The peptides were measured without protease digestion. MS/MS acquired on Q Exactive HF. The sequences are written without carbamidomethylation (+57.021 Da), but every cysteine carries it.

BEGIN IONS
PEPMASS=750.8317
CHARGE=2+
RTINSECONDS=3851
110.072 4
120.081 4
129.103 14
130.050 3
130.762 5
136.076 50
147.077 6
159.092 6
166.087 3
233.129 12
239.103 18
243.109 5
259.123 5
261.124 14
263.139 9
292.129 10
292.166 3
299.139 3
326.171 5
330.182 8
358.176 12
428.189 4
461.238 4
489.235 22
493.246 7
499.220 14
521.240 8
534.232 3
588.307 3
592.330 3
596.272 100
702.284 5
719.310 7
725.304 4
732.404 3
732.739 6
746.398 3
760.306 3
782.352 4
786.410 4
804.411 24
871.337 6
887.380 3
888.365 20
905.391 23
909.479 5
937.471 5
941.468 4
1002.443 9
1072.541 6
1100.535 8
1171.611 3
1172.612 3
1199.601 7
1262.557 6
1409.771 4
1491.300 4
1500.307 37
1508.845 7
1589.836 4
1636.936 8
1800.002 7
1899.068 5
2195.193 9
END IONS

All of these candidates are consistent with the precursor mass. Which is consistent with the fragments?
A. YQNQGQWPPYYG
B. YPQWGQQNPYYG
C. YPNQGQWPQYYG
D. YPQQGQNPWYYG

The peptide is YQNQGQWPPYYG (A). Match counts for b and y ions: 10 for A, 5 for B, 3 for C and 3 for D.

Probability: 99%
Assignments: 596.272: y5, 136.076: Y immonium, 905.391: b7, 888.365: b7-NH3, 239.103: y2, 499.220: y4, 261.124: PY internal, 358.176: PPY internal, 233.129: PY-CO internal, 292.129: b2, 1002.443: b8, 521.240: PPYY internal, 719.310: b6, 159.092: W immonium, 1262.557: b10, 702.284: b6-NH3, 243.109: QN internal, 782.352: y6, 428.189: QNQG internal, 887.380: b7-H2O, 534.232: b4